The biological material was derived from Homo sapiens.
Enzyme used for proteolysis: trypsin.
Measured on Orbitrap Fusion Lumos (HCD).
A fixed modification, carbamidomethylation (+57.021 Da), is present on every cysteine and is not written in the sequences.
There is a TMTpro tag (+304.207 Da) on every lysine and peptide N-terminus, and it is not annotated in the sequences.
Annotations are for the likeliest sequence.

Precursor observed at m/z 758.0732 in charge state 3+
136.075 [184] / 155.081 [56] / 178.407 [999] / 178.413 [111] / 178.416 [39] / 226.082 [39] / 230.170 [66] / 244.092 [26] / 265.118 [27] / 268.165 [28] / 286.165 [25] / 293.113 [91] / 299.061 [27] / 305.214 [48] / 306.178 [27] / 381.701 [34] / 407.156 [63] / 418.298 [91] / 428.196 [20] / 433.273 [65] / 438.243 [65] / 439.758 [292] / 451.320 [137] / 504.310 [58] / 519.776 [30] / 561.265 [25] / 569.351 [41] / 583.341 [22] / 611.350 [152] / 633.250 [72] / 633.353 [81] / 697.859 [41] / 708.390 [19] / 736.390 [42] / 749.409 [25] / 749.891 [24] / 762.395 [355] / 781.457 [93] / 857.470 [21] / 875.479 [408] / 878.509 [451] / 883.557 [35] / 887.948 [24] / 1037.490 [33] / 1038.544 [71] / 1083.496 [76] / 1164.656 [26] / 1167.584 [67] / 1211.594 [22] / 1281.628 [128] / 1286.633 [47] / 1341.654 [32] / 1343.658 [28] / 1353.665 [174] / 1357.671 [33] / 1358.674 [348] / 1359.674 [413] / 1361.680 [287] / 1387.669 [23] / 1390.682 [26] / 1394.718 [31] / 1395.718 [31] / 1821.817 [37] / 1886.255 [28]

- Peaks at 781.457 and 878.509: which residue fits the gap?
  Between the peaks lies a gap of 97.052, matching proline (P), for which the residue mass is 97.053.

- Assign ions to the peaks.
  451.320 y1 +K
611.350 y2 +C
306.178 y2++
781.457 y4 +GL
878.509 y5 +P
439.758 y5++
433.273 b1 +Q
504.310 b2 +A
633.353 b3 +E
762.395 b4 +E
875.479 b5 +I
1038.544 b6 +Y
1167.584 b7 +E
1281.628 b8 +N
1394.718 b9 +I
857.470 b5-H2O
155.081 internal-PG
226.082 internal-EN-H2O
244.092 internal-EN
265.118 internal-YE-CO
268.165 internal-IPG
293.113 internal-YE
407.156 internal-YEN
428.196 internal-PGLC
136.075 imm Y
305.214 cleaved tag
1395.718 b9 13C

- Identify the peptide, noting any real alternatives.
  QAEEIYENIPGLCK
P(correct): 99%

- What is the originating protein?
  Ran-binding protein 6 (RANBP6, O60518), residues 36 to 49.

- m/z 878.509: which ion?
  m/z 878.509 is due to y5, that is, the last 5 residues (PGLCK), charge 1+.

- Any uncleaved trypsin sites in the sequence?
  No, none.

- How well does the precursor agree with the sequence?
  The calculated m/z comes out at 758.0761, for an error of -3.9 ppm.